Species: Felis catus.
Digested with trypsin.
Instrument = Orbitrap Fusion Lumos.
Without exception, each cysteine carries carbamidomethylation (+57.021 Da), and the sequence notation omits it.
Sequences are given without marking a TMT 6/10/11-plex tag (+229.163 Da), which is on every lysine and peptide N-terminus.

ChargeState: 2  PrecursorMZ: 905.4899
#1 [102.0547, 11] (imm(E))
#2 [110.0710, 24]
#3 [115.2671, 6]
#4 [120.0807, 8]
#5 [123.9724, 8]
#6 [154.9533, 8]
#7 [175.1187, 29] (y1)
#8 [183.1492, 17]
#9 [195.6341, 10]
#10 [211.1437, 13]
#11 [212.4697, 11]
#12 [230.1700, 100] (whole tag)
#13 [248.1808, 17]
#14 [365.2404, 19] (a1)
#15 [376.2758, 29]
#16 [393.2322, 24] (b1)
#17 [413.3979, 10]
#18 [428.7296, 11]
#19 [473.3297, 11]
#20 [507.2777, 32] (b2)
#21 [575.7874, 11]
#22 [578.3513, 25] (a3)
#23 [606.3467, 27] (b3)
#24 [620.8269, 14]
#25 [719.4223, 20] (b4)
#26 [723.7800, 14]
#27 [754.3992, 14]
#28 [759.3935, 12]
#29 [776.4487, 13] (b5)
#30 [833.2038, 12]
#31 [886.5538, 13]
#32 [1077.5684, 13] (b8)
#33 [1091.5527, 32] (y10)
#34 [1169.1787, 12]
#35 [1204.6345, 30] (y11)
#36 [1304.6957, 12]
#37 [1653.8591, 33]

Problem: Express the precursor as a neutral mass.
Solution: Using (m/z − 1.00728) × 2, the mass is 1808.965 Da.

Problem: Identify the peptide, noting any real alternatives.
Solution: {"YNVLGAETVISQMR": "99%"}

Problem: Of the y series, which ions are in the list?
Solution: y1, y10 and y11.

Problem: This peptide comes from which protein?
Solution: Uncharacterized protein (HNRNPUL2, A0ABI7YLJ9), residues 482 to 495.

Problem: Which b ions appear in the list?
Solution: b1, b2, b3, b4, b5 and b8.

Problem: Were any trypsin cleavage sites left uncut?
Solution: Zero missed sites.